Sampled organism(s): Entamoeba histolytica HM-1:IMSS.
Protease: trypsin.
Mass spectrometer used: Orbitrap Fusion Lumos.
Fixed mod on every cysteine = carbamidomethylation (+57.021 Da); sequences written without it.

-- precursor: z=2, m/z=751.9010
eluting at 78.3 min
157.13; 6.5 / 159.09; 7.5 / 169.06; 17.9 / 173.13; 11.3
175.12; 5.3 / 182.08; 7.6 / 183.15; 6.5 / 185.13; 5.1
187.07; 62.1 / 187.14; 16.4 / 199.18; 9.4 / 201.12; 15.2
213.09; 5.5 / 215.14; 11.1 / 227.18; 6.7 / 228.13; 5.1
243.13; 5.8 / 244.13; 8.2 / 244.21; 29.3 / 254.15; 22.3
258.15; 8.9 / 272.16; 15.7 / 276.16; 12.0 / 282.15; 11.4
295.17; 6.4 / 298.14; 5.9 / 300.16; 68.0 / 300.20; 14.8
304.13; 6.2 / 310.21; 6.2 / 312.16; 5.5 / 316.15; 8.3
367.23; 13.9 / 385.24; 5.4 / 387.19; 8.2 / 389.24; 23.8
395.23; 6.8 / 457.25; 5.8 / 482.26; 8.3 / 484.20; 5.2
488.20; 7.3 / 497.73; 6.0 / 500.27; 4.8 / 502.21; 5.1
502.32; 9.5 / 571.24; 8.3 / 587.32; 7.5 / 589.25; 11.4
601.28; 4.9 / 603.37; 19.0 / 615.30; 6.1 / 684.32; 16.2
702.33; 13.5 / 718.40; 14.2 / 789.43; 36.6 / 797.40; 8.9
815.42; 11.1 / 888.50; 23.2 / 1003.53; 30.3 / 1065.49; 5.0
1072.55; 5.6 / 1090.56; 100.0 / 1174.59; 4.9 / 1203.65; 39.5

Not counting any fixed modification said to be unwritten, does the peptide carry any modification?
No, none to report.

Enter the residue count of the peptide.
14 residues.

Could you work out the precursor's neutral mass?
It is 1501.787 Da, since (m/z − 1.00728) × 2 gives that value.

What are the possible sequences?
EGIISDVADTIIEK 0.99

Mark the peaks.
169.06 -> b2-H2O | 173.13 -> int IS-CO | 187.07 -> b2 | 187.14 -> int TI-CO | 199.18 -> int II-CO | 201.12 -> int IS | 215.14 -> int TI | 227.18 -> int II | 243.13 -> int IE | 258.15 -> y2-H2O | 272.16 -> a3 | 276.16 -> y2 | 282.15 -> b3-H2O | 298.14 -> int ISD-H2O | 300.16 -> b3 | 316.15 -> int ISD | 387.19 -> int VADT | 389.24 -> y3 | 395.23 -> b4-H2O | 482.26 -> b5-H2O | 500.27 -> b5 | 502.32 -> y4 | 603.37 -> y5 | 615.30 -> b6 | 718.40 -> y6 | 789.43 -> y7 | 888.50 -> y8 | 1003.53 -> y9 | 1072.55 -> y10-H2O | 1090.56 -> y10 | 1203.65 -> y11

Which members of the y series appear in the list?
y2, y3, y4, y5, y6, y7, y8, y9, y10 and y11.

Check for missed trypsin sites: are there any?
No.